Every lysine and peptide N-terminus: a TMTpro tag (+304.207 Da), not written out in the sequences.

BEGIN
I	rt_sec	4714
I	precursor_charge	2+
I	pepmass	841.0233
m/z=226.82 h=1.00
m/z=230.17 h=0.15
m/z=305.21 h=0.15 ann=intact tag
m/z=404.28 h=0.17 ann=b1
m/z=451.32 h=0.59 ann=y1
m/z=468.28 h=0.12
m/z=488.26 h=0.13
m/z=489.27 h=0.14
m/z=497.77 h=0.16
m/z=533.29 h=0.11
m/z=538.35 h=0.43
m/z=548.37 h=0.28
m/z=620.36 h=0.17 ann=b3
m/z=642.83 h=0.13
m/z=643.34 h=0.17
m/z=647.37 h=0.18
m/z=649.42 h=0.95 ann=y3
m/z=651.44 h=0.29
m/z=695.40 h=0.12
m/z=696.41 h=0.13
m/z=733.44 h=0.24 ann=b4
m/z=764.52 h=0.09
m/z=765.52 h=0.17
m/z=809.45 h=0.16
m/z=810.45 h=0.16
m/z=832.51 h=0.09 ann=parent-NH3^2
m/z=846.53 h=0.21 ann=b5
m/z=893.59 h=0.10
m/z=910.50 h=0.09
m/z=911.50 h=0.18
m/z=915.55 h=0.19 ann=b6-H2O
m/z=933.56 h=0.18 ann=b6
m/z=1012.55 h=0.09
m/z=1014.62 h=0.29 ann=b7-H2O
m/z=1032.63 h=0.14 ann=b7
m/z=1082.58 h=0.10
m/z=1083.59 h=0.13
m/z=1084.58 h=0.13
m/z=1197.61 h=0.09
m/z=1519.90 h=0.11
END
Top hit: VSELLSVPTK
Posterior probability: 99%
Modified residues: only the fixed ones; Calculated mass: 1680.0319 Da; Matched intensity: 40%; Backbone bonds with an ion: 7 of 9; Order not shown by the fragments: S2-E3, P8-T9
Probably co-isolated: YNLNTTANSQLTGALLSK (3+, m/z 839.81): y2 538.35, y3 651.44, b3 695.40, y4 764.52, b4 809.45, b5 910.50, b7 1082.58

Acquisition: Digest: trypsin. Instrument of acquisition: Orbitrap Fusion Lumos.